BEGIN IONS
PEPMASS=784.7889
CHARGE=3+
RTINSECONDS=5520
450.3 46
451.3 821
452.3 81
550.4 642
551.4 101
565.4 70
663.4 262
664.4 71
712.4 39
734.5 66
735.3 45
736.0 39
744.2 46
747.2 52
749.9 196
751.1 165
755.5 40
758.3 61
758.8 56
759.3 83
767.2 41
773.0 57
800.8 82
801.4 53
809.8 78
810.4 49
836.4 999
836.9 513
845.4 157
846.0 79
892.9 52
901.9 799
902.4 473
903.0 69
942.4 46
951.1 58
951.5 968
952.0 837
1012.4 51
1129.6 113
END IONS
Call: [+304.2071]-EGIDPSLITTDATALVK[+304.2071] (strong)
Elemental formula: C92[13C]14H180N20[15N]4O34; Calculated mass: 2351.3445 Da; Error: +0.2 ppm; Explained intensity: 63%; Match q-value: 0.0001; Protein: Homoserine dehydrogenase (KY5_5472, A0A291QFA9); Location: 54-70; Protein's organism: Streptomyces formicae; Precursor neutral mass: 2351.345 Da; Residues the ladder does not order: E1-I8, T9-A12
Annotation:
- 836.4: b14-H2O(2+)
- 951.5: b16(2+)
- 451.3: y1
- 901.9: b15(2+)
- 550.4: y2
- 663.4: y3
- 845.4: b14(2+)
- 1129.6: b8
- 551.4: y2 13C
- 759.3: b12(2+)
- 800.8: b13-H2O(2+)
- 452.3: y1 13C
- 809.8: b13(2+)
- 664.4: y3 13C
- 565.4: b8(2+)
- 734.5: y4

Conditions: The biological source of the sample is Streptomyces formicae. Recorded for this sample: material: whole-cell biomass; medium: SFM agar; time: 5 days growth. Cleaved with trypsin. Mass spectrometer: Orbitrap Eclipse. Fragmentation method: CID. The fragment scans are low resolution (about ±0.5 m/z).